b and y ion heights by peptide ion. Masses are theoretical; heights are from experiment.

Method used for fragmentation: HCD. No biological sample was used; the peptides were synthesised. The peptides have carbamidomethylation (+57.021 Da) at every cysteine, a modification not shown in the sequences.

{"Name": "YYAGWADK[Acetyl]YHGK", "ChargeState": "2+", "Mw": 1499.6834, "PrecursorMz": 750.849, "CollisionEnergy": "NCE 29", "mass_to_charge": [147.113, 204.134, 327.134, 341.193, 398.171, 430.717, 455.193, 504.257, 523.756, 552.267, 587.786, 641.272, 669.317, 674.362, 712.309, 789.389, 860.426, 997.441, 1046.505, 1103.527, 1174.564, 1297.564, 1337.627], "intensity": [3, 25, 92, 44, 18, 3, 9, 23, 13, 21, 39, 5, 15, 28, 4, 45, 96, 1, 34, 77, 100, 3, 6], "ion": ["y1", "y2", "b2", "y3", "b3", "y7^2+", "b4", "y4", "y8^2+", "y9^2+", "y10^2+", "b5", "y11^2+", "y5", "b6", "y6", "y7", "b8", "y8", "y9", "y10", "b10", "y11"]}

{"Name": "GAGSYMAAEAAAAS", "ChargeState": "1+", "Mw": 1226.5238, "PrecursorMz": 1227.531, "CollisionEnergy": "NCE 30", "mass_to_charge": [567.223, 638.260, 709.297, 838.340, 909.377, 980.414, 1051.451], "intensity": [74, 85, 83, 100, 99, 85, 32], "ion": ["b6", "b7", "b8", "b9", "b10", "b11", "b12"]}

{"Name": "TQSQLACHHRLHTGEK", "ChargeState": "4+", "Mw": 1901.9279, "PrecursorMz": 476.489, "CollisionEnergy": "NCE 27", "mass_to_charge": [147.113, 230.114, 317.146, 420.738, 425.544, 434.225, 449.223, 486.918, 489.267, 524.260, 529.604, 557.797, 558.288, 558.615, 586.281, 601.301, 637.812, 673.331, 684.367, 729.873, 785.886, 793.902, 837.418], "intensity": [3, 21, 1, 1, 2, 2, 5, 7, 8, 8, 5, 7, 4, 100, 2, 4, 10, 23, 1, 43, 2, 2, 1], "ion": ["y1", "b2", "b3", "y7^2+", "y10^3+", "y4", "y11^3+", "y12^3+", "y8^2+", "b13^3+", "y13^3+", "y9^2+", "b5", "y14^3+", "b15^3+", "y15^3+", "y10^2+", "y11^2+", "y6", "y12^2+", "b13^2+", "y13^2+", "y14^2+"]}

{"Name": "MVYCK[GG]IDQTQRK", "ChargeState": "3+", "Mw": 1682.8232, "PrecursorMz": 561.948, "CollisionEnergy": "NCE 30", "mass_to_charge": [147.113, 231.116, 303.214, 330.693, 388.206, 394.180, 431.272, 444.749, 532.320, 565.817, 645.833, 660.379, 727.364, 775.406, 776.899, 888.490, 1130.628], "intensity": [2, 13, 2, 2, 1, 1, 2, 2, 4, 8, 23, 8, 100, 10, 26, 7, 3], "ion": ["y1", "b2", "y2", "y5^2+", "y6^2+", "b3", "y3", "y7^2+", "y4", "y8^2+", "y9^2+", "y5", "y10^2+", "y6", "y11^2+", "y7", "y8"]}

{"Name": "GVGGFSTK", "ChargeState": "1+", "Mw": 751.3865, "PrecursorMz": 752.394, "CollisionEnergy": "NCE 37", "mass_to_charge": [147.113, 157.097, 214.119, 248.160, 271.140, 335.193, 418.208, 482.261, 505.241, 539.282, 596.304, 606.288, 695.372], "intensity": [18, 4, 5, 38, 18, 100, 15, 31, 11, 25, 98, 7, 7], "ion": ["y1", "b2", "b3", "y2", "b4", "y3", "b5", "y4", "b6", "y5", "y6", "b7", "y7"]}

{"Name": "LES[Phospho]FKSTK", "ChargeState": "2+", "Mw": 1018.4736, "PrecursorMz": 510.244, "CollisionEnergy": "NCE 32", "mass_to_charge": [147.113, 243.134, 248.160, 305.682, 335.193, 389.181, 410.132, 453.702, 463.287, 610.356, 685.296, 777.354, 873.375, 906.397], "intensity": [57, 100, 24, 3, 89, 19, 18, 9, 41, 65, 2, 55, 3, 10], "ion": ["y1", "b2", "y2", "y5^2+", "y3", "y6^2+", "b3", "y7^2+", "y4", "y5", "b5", "y6", "b7", "y7"]}